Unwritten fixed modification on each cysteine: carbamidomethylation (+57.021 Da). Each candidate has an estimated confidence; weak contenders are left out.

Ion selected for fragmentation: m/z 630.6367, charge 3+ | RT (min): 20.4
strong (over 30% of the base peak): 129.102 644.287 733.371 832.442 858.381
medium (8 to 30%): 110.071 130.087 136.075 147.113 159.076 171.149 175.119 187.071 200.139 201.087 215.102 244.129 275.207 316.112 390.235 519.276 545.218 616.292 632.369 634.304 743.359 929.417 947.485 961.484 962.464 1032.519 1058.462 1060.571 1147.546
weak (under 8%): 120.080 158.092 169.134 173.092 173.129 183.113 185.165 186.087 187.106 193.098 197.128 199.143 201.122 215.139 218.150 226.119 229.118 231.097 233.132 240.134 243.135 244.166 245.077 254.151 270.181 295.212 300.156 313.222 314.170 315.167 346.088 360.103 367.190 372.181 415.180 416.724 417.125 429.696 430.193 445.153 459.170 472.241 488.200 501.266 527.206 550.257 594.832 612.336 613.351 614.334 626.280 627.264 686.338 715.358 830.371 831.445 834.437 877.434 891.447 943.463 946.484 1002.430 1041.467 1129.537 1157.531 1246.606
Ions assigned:
* 147.113 = y1 +K
* 275.207 = y2 +K
* 390.235 = y3 +D
* 519.276 = y4 +E
* 634.304 = y5 +D
* 733.371 = y6 +V
* 367.190 = y6^2
* 832.442 = y7 +V
* 416.724 = y7^2
* 961.484 = y8 +E
* 1032.519 = y9 +A
* 1147.546 = y10 +D
* 1246.606 = y11 +V
* 200.139 = b2 +KA
* 315.167 = b3 +D
* 430.193 = b4 +D
* 545.218 = b5 +D
* 644.287 = b6 +V
* 743.359 = b7 +V
* 372.181 = b7^2
* 858.381 = b8 +D
* 429.696 = b8^2
* 929.417 = b9 +A
* 1058.462 = b10 +E
* 1157.531 = b11 +V
* 129.102 = y1-H2O
* 130.087 = y1-NH3
* 187.106 = y3-NH3^2
* 501.266 = y4-H2O
* 616.292 = y5-H2O
* 715.358 = y6-H2O
* 943.463 = y8-H2O
* 472.241 = y8-H2O^2
* 1129.537 = y10-H2O
* 183.113 = b2-NH3
* 527.206 = b5-H2O
* 626.280 = b6-H2O
* 627.264 = b6-NH3
* 159.076 = int. AD-CO
* 171.149 = int. VV-CO
* 173.092 = int. AE-CO
* 187.071 = int. AD
* 199.143 = int. VV
* 201.087 = int. AE
* 201.122 = int. EV-CO
* 215.102 = int. DV
* 229.118 = int. EV
* 244.129 = int. DK
* 245.077 = int. DE
* 300.156 = int. AEV
* 314.170 = int. DVV
* 316.112 = int. DAE
* 346.088 = int. DDD
* 360.103 = int. DED
* 415.180 = int. VDAE
* 417.125 = int. ADDD
* 445.153 = int. DDDV
* 459.170 = int. VDED
* 488.200 = int. DEDK
Best match: KADDDVVDAEVVDEDKK (prob. 99%)
Modifications: none | Monoisotopic mass: 1888.8902 Da | Error: -1.0 ppm | Cleavages seen: 15 of 16 | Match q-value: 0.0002 | Observed mass: 1888.888 Da | Residues whose order the peaks leave open: K1-A2

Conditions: The study tests how 312 therapeutic compounds affect the metaproteomes of six ex vivo cultured human gut microbiota, looking at functional redundancy and antimicrobial resistance proteins. This deposit holds two label-free runs from the drug-screen plates. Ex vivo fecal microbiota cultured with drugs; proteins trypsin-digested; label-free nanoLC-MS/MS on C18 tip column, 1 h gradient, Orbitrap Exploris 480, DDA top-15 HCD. Sample details: organism: human gut metagenome; material: feces (ex vivo cultured gut microbiota). Digestion of the proteins employed trypsin. Note that the data were acquired on Orbitrap Exploris 480 with HCD fragmentation.